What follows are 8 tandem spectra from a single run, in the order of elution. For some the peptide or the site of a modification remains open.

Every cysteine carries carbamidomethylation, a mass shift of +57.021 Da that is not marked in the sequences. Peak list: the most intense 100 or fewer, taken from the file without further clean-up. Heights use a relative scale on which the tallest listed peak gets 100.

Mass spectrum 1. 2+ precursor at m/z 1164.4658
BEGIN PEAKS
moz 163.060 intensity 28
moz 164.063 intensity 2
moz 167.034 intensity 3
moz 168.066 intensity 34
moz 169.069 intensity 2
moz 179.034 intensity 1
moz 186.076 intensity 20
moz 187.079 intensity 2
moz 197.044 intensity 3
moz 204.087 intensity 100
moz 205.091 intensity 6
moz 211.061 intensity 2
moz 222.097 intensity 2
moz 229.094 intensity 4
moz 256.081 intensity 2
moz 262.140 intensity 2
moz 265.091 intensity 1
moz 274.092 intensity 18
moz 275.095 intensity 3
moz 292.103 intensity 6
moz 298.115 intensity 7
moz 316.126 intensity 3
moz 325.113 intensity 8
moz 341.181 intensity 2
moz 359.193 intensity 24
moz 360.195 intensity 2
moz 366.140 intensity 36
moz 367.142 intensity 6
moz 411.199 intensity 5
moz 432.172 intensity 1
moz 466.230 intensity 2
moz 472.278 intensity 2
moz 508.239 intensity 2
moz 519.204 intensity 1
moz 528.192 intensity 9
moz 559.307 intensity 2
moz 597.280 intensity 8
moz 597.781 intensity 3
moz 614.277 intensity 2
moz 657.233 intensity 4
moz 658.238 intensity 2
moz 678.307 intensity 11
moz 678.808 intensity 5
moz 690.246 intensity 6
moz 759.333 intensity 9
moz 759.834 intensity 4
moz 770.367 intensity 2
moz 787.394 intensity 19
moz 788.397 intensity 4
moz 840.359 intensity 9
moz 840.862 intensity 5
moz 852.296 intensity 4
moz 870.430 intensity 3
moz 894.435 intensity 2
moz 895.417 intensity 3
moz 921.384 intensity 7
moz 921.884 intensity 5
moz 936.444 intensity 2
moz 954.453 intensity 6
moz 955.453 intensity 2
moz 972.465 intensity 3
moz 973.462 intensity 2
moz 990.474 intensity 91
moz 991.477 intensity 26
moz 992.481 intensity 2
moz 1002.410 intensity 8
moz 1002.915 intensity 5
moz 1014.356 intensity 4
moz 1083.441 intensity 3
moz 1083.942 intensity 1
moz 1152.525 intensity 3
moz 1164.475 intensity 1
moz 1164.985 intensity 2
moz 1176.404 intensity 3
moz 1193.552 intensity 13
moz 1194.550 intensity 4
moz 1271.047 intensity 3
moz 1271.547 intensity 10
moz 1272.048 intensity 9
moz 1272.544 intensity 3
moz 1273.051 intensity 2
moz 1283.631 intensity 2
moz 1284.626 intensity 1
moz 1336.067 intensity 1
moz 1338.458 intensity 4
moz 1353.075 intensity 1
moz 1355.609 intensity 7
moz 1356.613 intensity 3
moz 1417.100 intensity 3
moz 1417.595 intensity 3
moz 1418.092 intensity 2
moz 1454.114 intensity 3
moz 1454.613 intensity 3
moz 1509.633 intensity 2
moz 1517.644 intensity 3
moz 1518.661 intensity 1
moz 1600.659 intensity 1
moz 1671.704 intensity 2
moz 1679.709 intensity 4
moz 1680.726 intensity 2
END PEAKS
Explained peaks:
262.14 y2 +DK
359.19 y3 +P
472.28 y4 +I
559.31 y5 +S
229.09 b2 +NN
316.13 b3 +S
341.18 y3-H2O
298.12 b3-H2O
411.20 b4-H2O
168.07 oxonium HexNAc-2H2O
186.08 oxonium HexNAc-H2O
204.09 oxonium HexNAc
366.14 oxonium HexHexNAc
528.19 oxonium Hex2HexNAc
597.28 Y2++
678.31 Y3++
759.33 Y4++
787.39 Y0
840.36 Y5++
990.47 Y1
1193.55 Y2
1355.61 Y3
1679.71 Y5
169.07 oxonium HexNAc-2H2O iso1
187.08 oxonium HexNAc-H2O iso1
205.09 oxonium HexNAc iso1
360.20 y3 iso1
367.14 oxonium HexHexNAc iso1
597.78 Y2++ iso1
678.81 Y3++ iso1
759.83 Y4++ iso1
788.40 Y0 iso1
840.86 Y5++ iso1
991.48 Y1 iso1
992.48 Y1 iso2
1194.55 Y2 iso1
1356.61 Y3 iso1
1680.73 Y5 iso1
Candidate: NNSIPDK with an N-glycan of about 1541 Da, composition not settled
Probability: 90%

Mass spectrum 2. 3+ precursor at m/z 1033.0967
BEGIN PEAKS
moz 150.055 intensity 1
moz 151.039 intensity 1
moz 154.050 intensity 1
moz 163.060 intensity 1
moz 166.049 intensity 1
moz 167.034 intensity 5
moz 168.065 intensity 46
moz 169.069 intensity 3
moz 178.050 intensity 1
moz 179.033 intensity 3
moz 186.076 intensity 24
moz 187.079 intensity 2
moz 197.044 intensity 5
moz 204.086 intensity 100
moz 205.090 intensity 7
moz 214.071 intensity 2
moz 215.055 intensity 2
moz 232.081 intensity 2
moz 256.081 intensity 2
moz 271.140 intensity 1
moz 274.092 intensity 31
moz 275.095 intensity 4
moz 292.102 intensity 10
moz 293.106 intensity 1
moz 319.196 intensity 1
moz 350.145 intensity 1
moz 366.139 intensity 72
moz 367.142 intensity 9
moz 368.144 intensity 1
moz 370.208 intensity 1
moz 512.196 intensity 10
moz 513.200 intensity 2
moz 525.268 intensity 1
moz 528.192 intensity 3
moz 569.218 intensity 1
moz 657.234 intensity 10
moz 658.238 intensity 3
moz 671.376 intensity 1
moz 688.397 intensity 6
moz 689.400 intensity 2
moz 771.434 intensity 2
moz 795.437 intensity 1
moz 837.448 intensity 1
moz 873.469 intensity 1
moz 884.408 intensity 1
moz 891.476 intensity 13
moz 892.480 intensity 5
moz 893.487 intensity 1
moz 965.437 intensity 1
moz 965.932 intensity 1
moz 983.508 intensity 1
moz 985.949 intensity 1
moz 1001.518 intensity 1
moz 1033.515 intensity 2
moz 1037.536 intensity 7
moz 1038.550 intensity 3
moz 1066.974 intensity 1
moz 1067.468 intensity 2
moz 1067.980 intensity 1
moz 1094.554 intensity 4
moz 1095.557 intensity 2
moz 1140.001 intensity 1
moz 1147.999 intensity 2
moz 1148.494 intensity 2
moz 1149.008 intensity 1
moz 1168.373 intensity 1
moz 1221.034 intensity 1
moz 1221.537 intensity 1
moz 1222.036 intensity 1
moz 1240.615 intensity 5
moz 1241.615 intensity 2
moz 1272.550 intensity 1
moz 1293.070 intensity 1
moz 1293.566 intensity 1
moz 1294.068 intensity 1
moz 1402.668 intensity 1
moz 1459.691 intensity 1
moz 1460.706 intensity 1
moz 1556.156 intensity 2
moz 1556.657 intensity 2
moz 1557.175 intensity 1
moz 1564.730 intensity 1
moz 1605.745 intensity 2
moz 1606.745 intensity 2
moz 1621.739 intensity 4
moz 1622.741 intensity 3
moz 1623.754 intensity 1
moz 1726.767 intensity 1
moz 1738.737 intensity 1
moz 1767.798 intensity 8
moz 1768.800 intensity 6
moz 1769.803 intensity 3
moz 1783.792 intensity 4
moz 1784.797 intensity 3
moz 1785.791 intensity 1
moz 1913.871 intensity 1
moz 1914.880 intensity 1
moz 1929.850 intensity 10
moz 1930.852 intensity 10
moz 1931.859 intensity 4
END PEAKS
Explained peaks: -
Candidate: no reliable match

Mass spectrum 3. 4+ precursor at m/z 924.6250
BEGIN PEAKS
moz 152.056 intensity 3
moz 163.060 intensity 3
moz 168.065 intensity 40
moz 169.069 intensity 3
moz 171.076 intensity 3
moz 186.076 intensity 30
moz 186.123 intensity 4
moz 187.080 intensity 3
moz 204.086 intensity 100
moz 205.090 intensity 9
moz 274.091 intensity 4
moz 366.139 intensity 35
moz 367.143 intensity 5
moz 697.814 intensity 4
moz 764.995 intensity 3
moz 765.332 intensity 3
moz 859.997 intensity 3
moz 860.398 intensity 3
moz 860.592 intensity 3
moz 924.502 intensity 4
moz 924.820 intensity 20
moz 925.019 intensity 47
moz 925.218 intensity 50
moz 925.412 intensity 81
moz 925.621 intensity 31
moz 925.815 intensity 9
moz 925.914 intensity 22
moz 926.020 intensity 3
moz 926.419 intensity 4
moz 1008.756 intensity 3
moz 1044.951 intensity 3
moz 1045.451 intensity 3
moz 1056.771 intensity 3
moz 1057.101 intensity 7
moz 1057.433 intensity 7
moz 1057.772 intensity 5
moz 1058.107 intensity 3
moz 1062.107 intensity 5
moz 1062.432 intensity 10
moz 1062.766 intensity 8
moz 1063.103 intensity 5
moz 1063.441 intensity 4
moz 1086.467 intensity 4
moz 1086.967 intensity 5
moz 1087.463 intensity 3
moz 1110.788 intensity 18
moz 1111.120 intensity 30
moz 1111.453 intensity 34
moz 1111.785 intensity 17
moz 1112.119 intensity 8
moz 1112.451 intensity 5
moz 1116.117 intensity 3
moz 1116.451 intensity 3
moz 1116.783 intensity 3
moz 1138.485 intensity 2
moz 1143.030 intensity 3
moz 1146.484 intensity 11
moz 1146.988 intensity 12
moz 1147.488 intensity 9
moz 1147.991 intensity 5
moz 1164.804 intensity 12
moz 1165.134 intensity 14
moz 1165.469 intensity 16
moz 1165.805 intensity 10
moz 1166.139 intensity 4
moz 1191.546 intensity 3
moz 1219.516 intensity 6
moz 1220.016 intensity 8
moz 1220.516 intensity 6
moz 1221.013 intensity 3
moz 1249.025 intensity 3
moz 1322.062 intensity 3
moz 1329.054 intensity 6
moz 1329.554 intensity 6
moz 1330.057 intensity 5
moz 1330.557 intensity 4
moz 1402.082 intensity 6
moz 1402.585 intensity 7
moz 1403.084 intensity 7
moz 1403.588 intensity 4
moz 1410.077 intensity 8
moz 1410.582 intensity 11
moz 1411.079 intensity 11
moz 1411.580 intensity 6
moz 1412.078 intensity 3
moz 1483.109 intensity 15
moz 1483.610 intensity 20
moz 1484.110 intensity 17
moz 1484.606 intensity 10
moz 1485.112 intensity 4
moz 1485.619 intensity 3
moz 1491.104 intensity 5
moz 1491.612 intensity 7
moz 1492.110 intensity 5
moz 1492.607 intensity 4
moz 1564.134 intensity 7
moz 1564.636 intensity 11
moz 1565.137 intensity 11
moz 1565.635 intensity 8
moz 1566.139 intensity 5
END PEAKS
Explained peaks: -
Candidate: no reliable match

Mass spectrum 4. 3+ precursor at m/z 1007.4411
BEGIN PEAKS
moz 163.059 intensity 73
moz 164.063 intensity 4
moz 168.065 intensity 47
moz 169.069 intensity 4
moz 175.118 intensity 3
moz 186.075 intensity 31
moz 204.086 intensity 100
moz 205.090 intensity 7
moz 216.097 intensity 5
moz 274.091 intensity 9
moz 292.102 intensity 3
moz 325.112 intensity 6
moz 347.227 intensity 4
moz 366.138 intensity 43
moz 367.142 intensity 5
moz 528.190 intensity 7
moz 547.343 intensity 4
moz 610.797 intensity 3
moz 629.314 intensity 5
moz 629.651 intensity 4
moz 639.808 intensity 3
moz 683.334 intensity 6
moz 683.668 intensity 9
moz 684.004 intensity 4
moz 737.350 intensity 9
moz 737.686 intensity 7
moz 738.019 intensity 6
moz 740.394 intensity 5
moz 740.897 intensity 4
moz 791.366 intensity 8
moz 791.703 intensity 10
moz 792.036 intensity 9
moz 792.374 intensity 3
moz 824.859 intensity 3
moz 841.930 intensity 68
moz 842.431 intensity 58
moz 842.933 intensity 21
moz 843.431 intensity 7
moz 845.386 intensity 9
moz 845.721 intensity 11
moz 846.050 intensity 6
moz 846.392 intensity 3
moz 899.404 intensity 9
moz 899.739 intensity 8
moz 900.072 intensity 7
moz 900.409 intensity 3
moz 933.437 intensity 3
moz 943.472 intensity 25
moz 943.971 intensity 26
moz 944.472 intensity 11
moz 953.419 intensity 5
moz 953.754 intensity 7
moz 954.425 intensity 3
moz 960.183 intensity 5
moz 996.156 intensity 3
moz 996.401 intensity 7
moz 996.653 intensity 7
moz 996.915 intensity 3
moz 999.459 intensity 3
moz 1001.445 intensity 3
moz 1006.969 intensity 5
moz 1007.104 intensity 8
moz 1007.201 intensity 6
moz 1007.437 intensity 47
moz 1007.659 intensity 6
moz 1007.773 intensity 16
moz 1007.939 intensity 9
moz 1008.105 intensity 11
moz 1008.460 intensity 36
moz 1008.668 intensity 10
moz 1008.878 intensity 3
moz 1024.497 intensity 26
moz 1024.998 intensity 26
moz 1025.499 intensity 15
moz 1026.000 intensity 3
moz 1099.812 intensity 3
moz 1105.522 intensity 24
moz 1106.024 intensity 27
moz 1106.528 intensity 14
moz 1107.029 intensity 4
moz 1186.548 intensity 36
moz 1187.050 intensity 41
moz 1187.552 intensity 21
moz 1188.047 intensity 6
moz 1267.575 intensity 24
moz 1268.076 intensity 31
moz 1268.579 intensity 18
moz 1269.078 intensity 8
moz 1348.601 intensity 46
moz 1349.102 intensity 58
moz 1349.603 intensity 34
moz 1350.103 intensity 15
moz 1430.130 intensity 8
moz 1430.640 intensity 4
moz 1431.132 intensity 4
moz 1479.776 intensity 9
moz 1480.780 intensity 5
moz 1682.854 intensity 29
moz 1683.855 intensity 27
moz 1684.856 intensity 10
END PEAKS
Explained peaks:
347.23 y3 +TVK
547.34 y5 +SL
216.10 b2 +SQ
933.44 b8
168.07 oxonium HexNAc-2H2O
186.08 oxonium HexNAc-H2O
204.09 oxonium HexNAc
366.14 oxonium HexHexNAc
528.19 oxonium Hex2HexNAc
629.31 Y2+++
683.33 Y3+++
737.35 Y4+++
740.39 Y0++
791.37 Y5+++
841.93 Y1++
943.47 Y2++
1024.50 Y3++
1105.52 Y4++
1186.55 Y5++
1479.78 Y0
1682.85 Y1
1007.44 precursor+++
169.07 oxonium HexNAc-2H2O iso1
205.09 oxonium HexNAc iso1
367.14 oxonium HexHexNAc iso1
629.65 Y2+++ iso1
683.67 Y3+++ iso1
684.00 Y3+++ iso2
737.69 Y4+++ iso1
738.02 Y4+++ iso2
740.90 Y0++ iso1
791.70 Y5+++ iso1
792.04 Y5+++ iso2
792.37 Y5+++ iso3
842.43 Y1++ iso1
842.93 Y1++ iso2
843.43 Y1++ iso3
943.97 Y2++ iso1
944.47 Y2++ iso2
1007.77 precursor+++ iso1
1008.11 precursor+++ iso2
1025.00 Y3++ iso1
1025.50 Y3++ iso2
1026.00 Y3++ iso3
1106.02 Y4++ iso1
1106.53 Y4++ iso2
1107.03 Y4++ iso3
1187.05 Y5++ iso1
1187.55 Y5++ iso2
1188.05 Y5++ iso3
1480.78 Y0 iso1
1683.86 Y1 iso1
1684.86 Y1 iso2
Candidate: SQNDKFNVSLTVK carrying about 1541 Da of N-glycan of unsettled composition
Probability: 90%

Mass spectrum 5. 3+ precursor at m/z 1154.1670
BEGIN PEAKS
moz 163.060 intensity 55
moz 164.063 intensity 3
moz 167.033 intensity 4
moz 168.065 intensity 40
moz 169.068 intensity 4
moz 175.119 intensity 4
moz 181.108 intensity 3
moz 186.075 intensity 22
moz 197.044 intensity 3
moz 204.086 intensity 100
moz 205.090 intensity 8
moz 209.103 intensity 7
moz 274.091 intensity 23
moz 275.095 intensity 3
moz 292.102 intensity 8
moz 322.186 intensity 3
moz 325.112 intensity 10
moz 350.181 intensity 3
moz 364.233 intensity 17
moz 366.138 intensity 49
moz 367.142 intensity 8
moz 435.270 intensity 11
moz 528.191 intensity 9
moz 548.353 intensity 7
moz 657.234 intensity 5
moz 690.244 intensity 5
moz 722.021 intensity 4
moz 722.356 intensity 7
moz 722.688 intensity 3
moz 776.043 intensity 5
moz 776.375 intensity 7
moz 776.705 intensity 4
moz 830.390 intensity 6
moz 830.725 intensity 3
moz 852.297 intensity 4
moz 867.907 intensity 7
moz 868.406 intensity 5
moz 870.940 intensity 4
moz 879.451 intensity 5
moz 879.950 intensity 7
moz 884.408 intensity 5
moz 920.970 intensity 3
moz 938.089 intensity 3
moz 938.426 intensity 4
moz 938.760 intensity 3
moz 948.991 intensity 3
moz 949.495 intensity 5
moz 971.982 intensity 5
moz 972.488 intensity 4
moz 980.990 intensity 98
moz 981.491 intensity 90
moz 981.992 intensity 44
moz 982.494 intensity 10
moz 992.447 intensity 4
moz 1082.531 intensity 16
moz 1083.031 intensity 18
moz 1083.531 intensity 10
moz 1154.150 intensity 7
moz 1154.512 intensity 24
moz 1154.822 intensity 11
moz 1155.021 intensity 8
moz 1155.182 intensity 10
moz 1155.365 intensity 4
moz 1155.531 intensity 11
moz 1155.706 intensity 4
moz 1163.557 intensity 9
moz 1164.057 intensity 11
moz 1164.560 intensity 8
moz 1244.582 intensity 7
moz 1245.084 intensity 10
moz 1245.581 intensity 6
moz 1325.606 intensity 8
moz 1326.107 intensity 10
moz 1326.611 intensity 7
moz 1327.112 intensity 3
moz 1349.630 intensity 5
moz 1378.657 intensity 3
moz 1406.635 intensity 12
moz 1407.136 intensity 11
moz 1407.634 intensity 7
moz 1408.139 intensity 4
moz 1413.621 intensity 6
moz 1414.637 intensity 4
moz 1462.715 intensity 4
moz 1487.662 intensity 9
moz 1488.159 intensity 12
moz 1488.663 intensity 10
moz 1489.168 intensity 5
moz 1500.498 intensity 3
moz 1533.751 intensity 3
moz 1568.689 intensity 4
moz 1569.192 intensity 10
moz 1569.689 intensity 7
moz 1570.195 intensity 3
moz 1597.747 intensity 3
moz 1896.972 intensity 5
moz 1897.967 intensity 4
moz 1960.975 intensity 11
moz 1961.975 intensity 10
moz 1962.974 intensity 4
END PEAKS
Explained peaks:
175.12 y1 +R
364.23 b3 +LLH
435.27 b4 +A
548.35 b5 +L
168.07 oxonium HexNAc-2H2O
186.08 oxonium HexNAc-H2O
204.09 oxonium HexNAc
366.14 oxonium HexHexNAc
528.19 oxonium Hex2HexNAc
722.02 Y2+++
776.04 Y3+++
879.45 Y0++
980.99 Y1++
1082.53 Y2++
1163.56 Y3++
1244.58 Y4++
1325.61 Y5++
1960.98 Y1
181.11 int HA-CO
209.10 int HA
322.19 int LHA
169.07 oxonium HexNAc-2H2O iso1
205.09 oxonium HexNAc iso1
367.14 oxonium HexHexNAc iso1
722.36 Y2+++ iso1
722.69 Y2+++ iso2
776.38 Y3+++ iso1
776.71 Y3+++ iso2
879.95 Y0++ iso1
981.49 Y1++ iso1
981.99 Y1++ iso2
982.49 Y1++ iso3
1083.03 Y2++ iso1
1083.53 Y2++ iso2
1164.06 Y3++ iso1
1164.56 Y3++ iso2
1245.08 Y4++ iso1
1245.58 Y4++ iso2
1326.11 Y5++ iso1
1326.61 Y5++ iso2
1327.11 Y5++ iso3
1961.98 Y1 iso1
1962.97 Y1 iso2
Candidate: LLHALGGDDFLGM(+15.99)LNR plus an N-glycan near 1703 Da; its composition is open
Probability: 90%

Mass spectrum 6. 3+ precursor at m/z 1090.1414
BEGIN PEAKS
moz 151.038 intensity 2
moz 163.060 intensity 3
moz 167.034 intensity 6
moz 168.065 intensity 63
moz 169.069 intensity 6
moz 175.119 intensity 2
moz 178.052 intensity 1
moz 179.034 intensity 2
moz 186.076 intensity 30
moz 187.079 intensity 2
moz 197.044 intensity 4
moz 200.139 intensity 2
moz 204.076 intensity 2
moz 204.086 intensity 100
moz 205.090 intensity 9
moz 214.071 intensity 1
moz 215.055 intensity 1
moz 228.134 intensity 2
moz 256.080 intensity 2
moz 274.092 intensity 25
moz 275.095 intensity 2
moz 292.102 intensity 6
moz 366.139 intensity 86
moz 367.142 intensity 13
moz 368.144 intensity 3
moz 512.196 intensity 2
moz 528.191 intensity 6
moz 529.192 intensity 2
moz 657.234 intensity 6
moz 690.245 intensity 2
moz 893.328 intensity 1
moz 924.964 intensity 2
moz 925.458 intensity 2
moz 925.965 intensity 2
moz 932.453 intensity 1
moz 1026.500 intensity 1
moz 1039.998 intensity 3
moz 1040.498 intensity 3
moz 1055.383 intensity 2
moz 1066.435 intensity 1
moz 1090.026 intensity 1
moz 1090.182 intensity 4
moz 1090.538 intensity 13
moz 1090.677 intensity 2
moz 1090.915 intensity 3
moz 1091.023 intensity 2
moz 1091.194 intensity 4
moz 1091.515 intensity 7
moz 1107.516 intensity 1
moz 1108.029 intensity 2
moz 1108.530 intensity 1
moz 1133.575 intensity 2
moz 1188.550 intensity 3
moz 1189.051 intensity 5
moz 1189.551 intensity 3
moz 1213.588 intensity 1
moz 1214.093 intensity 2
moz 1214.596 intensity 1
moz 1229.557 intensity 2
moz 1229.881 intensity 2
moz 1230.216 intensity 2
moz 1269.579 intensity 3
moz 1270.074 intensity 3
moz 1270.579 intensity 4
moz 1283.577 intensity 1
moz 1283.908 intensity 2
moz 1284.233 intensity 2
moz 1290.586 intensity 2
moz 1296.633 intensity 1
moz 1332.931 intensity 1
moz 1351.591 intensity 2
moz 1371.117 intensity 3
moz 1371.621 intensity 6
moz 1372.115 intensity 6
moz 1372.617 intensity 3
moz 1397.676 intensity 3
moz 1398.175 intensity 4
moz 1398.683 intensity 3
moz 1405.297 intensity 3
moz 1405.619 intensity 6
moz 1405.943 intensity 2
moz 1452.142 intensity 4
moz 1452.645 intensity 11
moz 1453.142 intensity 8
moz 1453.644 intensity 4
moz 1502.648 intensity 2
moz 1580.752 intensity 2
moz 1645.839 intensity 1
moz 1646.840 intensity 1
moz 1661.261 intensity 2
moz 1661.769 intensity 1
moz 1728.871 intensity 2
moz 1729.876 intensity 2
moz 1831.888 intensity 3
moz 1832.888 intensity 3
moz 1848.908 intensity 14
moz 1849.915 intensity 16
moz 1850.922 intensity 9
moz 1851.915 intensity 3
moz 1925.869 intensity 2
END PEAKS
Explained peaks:
175.12 y1 +R
228.13 b2 +QV
200.14 a2
168.07 oxonium HexNAc-2H2O
186.08 oxonium HexNAc-H2O
204.09 oxonium HexNAc
366.14 oxonium HexHexNAc
528.19 oxonium Hex2HexNAc
924.96 Y1++
1026.50 Y2++
1107.52 Y3++
1188.55 Y4++
1269.58 Y5++
1645.84 Y0
1848.91 Y1
169.07 oxonium HexNAc-2H2O iso1
187.08 oxonium HexNAc-H2O iso1
205.09 oxonium HexNAc iso1
367.14 oxonium HexHexNAc iso1
368.14 oxonium HexHexNAc iso2
529.19 oxonium Hex2HexNAc iso1
925.46 Y1++ iso1
925.97 Y1++ iso2
1189.05 Y4++ iso1
1189.55 Y4++ iso2
1270.07 Y5++ iso1
1270.58 Y5++ iso2
1646.84 Y0 iso1
1849.92 Y1 iso1
1850.92 Y1 iso2
1851.92 Y1 iso3
Candidate: QVLSYGQNLSFSFR with an N-glycan of about 1623 Da, composition not settled
Probability: 90%

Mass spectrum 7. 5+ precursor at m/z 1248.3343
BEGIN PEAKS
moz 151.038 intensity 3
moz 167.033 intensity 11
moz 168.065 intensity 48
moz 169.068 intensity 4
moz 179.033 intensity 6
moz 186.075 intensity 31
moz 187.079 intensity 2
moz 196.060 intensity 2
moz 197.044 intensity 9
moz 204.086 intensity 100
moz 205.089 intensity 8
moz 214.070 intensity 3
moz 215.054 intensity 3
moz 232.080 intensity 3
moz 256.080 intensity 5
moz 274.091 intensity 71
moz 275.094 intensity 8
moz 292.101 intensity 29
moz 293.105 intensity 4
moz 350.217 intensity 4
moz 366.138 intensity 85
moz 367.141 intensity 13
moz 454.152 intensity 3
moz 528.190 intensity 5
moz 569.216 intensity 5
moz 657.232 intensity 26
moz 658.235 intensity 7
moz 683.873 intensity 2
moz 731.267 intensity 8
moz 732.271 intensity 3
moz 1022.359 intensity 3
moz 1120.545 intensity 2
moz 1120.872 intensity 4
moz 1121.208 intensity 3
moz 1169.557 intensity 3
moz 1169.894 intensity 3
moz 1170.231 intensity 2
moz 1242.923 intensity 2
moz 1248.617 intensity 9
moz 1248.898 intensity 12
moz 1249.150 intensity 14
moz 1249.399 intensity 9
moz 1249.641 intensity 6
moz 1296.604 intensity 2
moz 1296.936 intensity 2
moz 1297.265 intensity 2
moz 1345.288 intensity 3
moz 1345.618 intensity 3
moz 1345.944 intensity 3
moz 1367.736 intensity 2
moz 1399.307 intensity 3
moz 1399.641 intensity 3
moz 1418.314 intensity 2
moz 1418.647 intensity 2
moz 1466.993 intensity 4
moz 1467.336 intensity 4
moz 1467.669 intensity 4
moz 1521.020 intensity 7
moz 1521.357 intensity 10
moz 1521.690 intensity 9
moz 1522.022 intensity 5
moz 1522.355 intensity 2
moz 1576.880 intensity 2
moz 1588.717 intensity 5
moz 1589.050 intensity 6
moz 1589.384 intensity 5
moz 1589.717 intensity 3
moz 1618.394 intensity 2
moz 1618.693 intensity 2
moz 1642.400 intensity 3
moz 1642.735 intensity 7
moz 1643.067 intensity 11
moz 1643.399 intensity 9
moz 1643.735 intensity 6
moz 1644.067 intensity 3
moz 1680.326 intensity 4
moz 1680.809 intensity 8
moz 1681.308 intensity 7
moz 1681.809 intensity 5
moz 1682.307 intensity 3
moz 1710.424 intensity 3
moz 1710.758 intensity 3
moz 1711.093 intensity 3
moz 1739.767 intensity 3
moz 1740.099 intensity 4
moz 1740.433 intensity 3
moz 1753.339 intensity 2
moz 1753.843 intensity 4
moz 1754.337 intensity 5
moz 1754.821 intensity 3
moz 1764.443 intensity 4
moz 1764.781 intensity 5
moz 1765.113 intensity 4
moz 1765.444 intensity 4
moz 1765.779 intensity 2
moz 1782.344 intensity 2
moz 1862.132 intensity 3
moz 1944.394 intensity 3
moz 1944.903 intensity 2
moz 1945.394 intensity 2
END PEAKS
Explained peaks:
350.22 b3 +VIH
168.07 oxonium HexNAc-2H2O
186.08 oxonium HexNAc-H2O
204.09 oxonium HexNAc
274.09 oxonium NeuAc-H2O
292.10 oxonium NeuAc
366.14 oxonium HexHexNAc
528.19 oxonium Hex2HexNAc
657.23 oxonium HexHexNAcNeuAc
1120.55 Y1+++
1753.34 Y1+Fuc++
169.07 oxonium HexNAc-2H2O iso1
187.08 oxonium HexNAc-H2O iso1
205.09 oxonium HexNAc iso1
275.09 oxonium NeuAc-H2O iso1
293.11 oxonium NeuAc iso1
367.14 oxonium HexHexNAc iso1
658.24 oxonium HexHexNAcNeuAc iso1
1120.87 Y1+++ iso1
1121.21 Y1+++ iso2
1753.84 Y1+Fuc++ iso1
1754.34 Y1+Fuc++ iso2
Candidate: VIHLQFNNIASITDDTFCKAN(+3081.09)DTSYIR
Probability: 90%
Modified residues: an N-glycan of composition HexNAc6Hex7Fuc1NeuAc2 on N21
Cleavages seen: 1 of 26
Order taken from the database: V1-H3, L4-R27

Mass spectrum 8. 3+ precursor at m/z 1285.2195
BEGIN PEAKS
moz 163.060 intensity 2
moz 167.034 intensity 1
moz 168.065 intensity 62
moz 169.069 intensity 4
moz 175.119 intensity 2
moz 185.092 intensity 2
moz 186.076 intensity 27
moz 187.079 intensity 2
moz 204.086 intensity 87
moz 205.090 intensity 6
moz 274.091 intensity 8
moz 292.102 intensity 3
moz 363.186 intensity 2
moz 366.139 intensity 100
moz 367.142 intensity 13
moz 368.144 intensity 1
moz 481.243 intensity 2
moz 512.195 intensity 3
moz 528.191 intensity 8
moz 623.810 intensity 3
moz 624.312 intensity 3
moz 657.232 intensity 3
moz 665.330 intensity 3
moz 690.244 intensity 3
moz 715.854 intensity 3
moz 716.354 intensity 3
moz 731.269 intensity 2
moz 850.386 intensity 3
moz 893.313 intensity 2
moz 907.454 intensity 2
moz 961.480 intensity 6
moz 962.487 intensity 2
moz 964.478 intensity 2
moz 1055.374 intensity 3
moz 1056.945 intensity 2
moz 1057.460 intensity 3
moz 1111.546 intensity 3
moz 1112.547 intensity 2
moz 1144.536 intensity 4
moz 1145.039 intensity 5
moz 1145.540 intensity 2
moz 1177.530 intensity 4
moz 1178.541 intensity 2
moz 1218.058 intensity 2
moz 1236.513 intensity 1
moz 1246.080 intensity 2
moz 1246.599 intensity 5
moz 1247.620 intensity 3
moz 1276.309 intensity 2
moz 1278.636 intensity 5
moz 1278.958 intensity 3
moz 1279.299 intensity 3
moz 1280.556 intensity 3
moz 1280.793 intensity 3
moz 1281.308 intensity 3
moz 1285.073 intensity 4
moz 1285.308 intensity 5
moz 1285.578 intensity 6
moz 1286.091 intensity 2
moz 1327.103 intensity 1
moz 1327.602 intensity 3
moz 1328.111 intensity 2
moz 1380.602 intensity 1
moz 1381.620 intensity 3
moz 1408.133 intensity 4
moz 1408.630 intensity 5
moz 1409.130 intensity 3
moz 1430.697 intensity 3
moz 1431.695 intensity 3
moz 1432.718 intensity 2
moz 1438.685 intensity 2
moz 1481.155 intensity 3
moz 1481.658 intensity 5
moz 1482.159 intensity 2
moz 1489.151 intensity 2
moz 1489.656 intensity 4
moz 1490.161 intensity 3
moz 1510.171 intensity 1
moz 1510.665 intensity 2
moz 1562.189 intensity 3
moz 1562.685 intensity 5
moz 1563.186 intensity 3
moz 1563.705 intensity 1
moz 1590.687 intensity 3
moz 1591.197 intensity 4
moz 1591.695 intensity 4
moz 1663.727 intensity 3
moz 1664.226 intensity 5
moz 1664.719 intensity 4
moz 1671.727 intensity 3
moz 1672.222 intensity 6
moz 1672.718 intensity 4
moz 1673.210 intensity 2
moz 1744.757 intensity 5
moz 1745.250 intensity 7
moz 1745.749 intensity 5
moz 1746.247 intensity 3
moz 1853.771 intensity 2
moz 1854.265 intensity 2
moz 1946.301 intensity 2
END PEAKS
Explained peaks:
175.12 y1 +R
665.33 b6
907.45 b8 +LE
964.48 b9 +G
1111.55 b10 +F
1438.69 b13 +PTE
168.07 oxonium HexNAc-2H2O
186.08 oxonium HexNAc-H2O
204.09 oxonium HexNAc
366.14 oxonium HexHexNAc
512.20 oxonium HexHexNAcFuc
528.19 oxonium Hex2HexNAc
1144.54 Y1++
1246.08 Y2++
1327.10 Y3++
1408.13 Y4++
1489.15 Y5++
169.07 oxonium HexNAc-2H2O iso1
187.08 oxonium HexNAc-H2O iso1
205.09 oxonium HexNAc iso1
367.14 oxonium HexHexNAc iso1
368.14 oxonium HexHexNAc iso2
1112.55 b10 iso1
1145.04 Y1++ iso1
1145.54 Y1++ iso2
1327.60 Y3++ iso1
1328.11 Y3++ iso2
1408.63 Y4++ iso1
1409.13 Y4++ iso2
1489.66 Y5++ iso1
1490.16 Y5++ iso2
Candidate: LDAFFALEGFPTEPNSSSR, glycosylated (about 1769 Da of glycan, composition uncertain)
Probability: 90%

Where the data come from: enzyme=trypsin. Fragmentation | HCD.